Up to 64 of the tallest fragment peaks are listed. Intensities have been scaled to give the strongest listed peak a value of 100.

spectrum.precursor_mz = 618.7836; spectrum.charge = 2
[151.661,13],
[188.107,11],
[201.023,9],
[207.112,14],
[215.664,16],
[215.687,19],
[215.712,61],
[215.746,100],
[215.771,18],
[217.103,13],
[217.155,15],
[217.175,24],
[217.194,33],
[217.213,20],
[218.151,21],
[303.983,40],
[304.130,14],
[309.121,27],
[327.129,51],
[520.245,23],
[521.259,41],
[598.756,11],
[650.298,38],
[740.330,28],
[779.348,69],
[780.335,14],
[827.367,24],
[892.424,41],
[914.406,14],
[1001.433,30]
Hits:
1. ESQLEESTDAK (0.99)
Molecular formula: C49H81N13O24; Monoisotopic mass: 1235.5517 Da; Protein match: Caskin-1 isoform X1 (si:dkeyp-9d4.3, A0A8M3AXR1); Observed mass: 1235.553 Da
Labelled peaks:
  779.348 y7
  327.129 b3-H2O
  892.424 y8
  521.259 y5
  650.298 y6
  218.151 y2

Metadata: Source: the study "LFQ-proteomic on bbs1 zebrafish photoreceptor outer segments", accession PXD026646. Biological source: Danio rerio. Experimental condition: material: photoreceptor outer segments (retina); genotype: bbs1 knockout; time: adult, 5 months; extract: sucrose gradient enriched outer segments. The protease used was trypsin. Instrument = Q Exactive HF; fragmentation = HCD.